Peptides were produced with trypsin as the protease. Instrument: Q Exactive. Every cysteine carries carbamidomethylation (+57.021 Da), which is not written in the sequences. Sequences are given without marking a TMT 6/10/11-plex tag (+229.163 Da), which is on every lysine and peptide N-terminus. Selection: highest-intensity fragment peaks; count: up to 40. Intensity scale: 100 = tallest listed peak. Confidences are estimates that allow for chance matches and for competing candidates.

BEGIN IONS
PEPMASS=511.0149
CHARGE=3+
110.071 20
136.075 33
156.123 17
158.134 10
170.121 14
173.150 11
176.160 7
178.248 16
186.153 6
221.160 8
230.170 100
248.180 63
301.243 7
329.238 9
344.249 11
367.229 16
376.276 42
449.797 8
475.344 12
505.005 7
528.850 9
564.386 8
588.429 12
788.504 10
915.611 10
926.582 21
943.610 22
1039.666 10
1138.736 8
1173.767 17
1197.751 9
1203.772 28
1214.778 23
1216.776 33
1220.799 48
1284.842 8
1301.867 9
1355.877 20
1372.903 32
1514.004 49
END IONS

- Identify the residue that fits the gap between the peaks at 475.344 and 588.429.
  The gap comes to 113.085. The residue that fits is leucine or isoleucine (L/I), residue mass 113.084.

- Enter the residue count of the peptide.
  A total of 7 residues.

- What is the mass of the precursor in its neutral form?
  1530.023 Da, obtained as 3 × (m/z − 1.00728).

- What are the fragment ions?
  y1 = 376.276, y2 = 475.344, y3 = 588.429, y5 = 788.504, b4 = 943.610, b5²⁺ = 528.850, y6-H2O²⁺ = 564.386, b4-NH3 = 926.582, b5-NH3 = 1039.666, b6-NH3 = 1138.736, a4 = 915.611, cleaved tag = 230.170

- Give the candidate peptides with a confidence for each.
  RKAELVK
Probability correct: 95%

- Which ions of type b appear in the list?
  b4 and b5.

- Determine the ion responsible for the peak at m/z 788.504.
  What appears at m/z 788.504 is y5, namely the last 5 residues (AELVK), charge 1+.

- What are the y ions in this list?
  y1, y2, y3 and y5.